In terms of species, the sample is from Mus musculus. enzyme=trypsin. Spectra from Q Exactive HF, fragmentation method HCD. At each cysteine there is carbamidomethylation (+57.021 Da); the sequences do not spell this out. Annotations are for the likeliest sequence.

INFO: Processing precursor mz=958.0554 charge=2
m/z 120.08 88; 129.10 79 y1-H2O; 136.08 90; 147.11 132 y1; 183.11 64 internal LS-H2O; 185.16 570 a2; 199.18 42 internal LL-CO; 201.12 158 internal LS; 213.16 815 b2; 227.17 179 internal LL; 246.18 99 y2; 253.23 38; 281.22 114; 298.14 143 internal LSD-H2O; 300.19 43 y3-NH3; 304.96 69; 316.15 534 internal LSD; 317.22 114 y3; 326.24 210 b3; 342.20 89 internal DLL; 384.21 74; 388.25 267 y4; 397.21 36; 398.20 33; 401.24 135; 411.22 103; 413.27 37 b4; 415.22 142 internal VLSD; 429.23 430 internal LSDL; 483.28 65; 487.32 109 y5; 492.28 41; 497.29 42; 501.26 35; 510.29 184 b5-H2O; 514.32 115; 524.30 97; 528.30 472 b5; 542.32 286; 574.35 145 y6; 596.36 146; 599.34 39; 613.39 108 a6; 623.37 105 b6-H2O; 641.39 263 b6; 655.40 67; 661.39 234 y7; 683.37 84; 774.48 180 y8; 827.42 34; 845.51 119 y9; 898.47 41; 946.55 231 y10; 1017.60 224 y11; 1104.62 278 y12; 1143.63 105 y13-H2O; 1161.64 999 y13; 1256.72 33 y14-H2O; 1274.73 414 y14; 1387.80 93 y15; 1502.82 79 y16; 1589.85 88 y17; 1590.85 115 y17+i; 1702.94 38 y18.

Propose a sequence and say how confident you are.
#1 LVLSDLLGSATALSSVAAVK, confident

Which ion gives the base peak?
m/z: 1161.64 | Ion: y13 | Description: the last 13 residues (GSATALSSVAAVK), charge 1+

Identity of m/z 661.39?
The signal at m/z 661.39 corresponds to y7, namely the last 7 residues (SSVAAVK), charge 1+.